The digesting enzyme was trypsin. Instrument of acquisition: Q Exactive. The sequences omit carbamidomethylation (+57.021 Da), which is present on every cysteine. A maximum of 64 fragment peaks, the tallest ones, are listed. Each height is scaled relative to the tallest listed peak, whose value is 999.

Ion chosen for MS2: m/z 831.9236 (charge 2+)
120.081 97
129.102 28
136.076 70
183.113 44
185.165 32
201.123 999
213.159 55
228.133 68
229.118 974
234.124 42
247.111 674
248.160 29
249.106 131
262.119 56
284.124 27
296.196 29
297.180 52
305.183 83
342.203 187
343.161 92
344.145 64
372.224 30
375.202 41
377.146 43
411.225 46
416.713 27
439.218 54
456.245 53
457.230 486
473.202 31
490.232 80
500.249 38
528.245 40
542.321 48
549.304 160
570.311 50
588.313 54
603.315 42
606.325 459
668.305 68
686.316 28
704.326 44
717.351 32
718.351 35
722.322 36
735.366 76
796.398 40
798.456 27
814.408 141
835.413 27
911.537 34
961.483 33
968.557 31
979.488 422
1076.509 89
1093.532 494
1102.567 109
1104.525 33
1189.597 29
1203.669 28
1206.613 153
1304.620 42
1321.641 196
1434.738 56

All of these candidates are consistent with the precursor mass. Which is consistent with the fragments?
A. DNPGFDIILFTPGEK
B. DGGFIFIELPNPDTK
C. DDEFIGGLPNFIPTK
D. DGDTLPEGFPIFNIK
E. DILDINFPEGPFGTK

E, sequence DILDINFPEGPFGTK.

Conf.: confident
Fragment annotation: 120.081: immonium F; 129.102: y1-H2O; 201.123: a2; 228.133: internal-IN; 229.118: b2; 234.124: internal-NF-CO; 248.160: y2; 262.119: internal-NF; 284.124: internal-PEG; 305.183: y3; 342.203: b3; 343.161: internal-DIN; 375.202: internal-INF; 416.713: y8++; 439.218: b4-H2O; 456.245: internal-LDIN; 457.230: b4; 490.232: internal-DINF; 528.245: internal-PEGPF; 542.321: a5; 549.304: y5; 570.311: b5; 588.313: y6-H2O; 606.325: y6; 717.351: y7-H2O; 735.366: y7; 961.483: y9-H2O; 979.488: y9; 1076.509: y10-NH3; 1093.532: y10; 1189.597: y11-NH3; 1206.613: y11; 1304.620: y12-NH3; 1321.641: y12; 1434.738: y13